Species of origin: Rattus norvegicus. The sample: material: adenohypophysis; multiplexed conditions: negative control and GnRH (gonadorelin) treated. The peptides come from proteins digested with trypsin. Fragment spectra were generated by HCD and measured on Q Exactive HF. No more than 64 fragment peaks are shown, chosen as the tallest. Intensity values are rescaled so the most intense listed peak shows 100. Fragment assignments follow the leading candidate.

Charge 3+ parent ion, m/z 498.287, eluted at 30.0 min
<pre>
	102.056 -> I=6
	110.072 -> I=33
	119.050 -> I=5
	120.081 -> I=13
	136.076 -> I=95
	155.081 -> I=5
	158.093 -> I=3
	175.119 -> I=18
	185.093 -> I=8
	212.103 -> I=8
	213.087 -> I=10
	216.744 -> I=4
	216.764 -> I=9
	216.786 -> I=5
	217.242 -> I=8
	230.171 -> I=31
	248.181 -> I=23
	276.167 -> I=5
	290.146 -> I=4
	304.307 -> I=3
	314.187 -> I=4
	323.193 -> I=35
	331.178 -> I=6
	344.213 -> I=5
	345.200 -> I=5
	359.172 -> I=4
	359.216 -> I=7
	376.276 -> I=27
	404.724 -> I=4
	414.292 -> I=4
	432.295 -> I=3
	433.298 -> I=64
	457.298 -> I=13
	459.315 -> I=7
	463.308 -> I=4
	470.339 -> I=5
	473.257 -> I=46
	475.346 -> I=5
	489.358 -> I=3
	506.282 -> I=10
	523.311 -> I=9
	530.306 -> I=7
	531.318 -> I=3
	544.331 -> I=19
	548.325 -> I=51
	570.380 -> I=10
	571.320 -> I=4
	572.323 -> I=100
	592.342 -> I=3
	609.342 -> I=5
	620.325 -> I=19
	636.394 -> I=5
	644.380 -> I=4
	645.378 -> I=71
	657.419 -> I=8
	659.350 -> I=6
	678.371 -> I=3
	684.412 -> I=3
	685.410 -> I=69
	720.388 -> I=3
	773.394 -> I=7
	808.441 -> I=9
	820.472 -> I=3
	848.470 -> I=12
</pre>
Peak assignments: 376.276 = y1, 433.298 = y2, 548.325 = y3, 645.378 = y4, 323.193 = y4++, 808.441 = y5, 404.724 = y5++, 345.200 = b1, 473.257 = b2, 572.323 = b3, 685.410 = b4, 848.470 = b5, 314.187 = y4-H2O++, 544.331 = a3, 657.419 = a4, 820.472 = a5, 185.093 = internal-PD-CO, 213.087 = internal-PD, 136.076 = immonium Y, 230.171 = intact tag
Plausible peptides:
- [TMT6plex]-DQVIYPDGK[TMT6plex]: 99%
PTMs: a TMT 6/10/11-plex tag on the N-terminus and a TMT 6/10/11-plex tag on K9; Monoisotopic mass: 1491.8339 Da; Bonds covered: 8 of 8; Protein: ATP-binding cassette sub-family D member 3 (Abcd3, P16970); Position in protein: 521-529; Protein's organism: Rattus norvegicus; Order not fixed by the main ion series: none